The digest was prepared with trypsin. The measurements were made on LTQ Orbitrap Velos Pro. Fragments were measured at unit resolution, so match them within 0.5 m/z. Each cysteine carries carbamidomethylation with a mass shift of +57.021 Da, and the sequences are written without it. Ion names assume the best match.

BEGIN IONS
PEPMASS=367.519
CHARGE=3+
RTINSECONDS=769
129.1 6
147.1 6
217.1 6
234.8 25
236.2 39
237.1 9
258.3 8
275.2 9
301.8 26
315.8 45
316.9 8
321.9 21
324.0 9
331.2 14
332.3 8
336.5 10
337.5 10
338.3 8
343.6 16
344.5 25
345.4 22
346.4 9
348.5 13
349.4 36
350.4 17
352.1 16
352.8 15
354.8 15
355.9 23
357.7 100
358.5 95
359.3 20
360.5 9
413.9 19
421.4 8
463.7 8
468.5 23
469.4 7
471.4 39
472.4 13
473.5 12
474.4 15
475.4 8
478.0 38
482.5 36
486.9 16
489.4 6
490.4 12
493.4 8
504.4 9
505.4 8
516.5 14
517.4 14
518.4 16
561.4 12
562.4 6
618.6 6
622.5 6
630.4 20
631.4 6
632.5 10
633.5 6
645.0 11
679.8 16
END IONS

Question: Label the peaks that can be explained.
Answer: 147.1: y1, 471.4: y5, 236.2: y5++, 413.9: y8++, 482.5: y9++, 275.2: b2, 630.4: b5, 315.8: b5++, 421.4: b8++, 478.0: b9++, 472.4: y5 isotope, 631.4: b5 isotope

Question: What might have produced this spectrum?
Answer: HHSMHPGGLK
Match probability: 0.98

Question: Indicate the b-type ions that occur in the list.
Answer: b2, b5, b8 and b9.

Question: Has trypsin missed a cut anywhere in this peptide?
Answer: No missed sites.

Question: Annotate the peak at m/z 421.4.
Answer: The peak at m/z 421.4 belongs to b8++, i.e. the first 8 residues (HHSMHPGG), charge 2+.